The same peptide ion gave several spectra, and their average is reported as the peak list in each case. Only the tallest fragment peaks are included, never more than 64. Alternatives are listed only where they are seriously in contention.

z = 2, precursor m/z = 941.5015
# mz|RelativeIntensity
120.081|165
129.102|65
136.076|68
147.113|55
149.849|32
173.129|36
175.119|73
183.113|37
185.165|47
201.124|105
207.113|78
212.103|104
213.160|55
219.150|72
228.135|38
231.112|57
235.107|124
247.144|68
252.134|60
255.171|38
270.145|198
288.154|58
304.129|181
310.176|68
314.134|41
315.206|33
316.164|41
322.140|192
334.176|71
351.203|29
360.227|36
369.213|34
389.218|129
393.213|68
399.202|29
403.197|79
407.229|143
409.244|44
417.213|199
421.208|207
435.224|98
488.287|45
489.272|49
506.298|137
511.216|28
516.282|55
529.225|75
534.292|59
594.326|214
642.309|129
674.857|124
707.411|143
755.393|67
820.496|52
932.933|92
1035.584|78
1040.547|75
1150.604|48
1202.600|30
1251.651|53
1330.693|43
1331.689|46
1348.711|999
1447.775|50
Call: LSSFVPTDSQIIGQVYK
Probability correct: 99%
Modified residues: none | Calculated mass: 1880.9884 Da | Organism: Escherichia coli
Interpreted peaks: imm. F (120.08), y1-H2O (129.10), imm. Y (136.08), y1 (147.11), a2 (173.13), b2-H2O (183.11), b2 (201.12), internal SF-CO (207.11), internal FV-CO (219.15), internal QV (228.14), internal SF (235.11), internal FV (247.14), b3-H2O (270.15), b3 (288.15), internal SSF-H2O (304.13), y2 (310.18), internal PTD (314.13), internal SFV-H2O (316.16), internal SSF (322.14), internal SFV (334.18), a4 (407.23), y3 (409.24), b4-H2O (417.21), internal SSFV (421.21), b4 (435.22), a5 (506.30), b5-H2O (516.28), internal PTDSQ (529.23), b5 (534.29), y5 (594.33), internal PTDSQI (642.31), y12 2+ (674.86), y6 (707.41), y7 (820.50), y9 (1035.58), y10 (1150.60), y11 (1251.65), y12-H2O (1330.69), y12-NH3 (1331.69), y12 (1348.71), y13 (1447.78)

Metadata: Organism: Escherichia coli. Fragmentation used: HCD.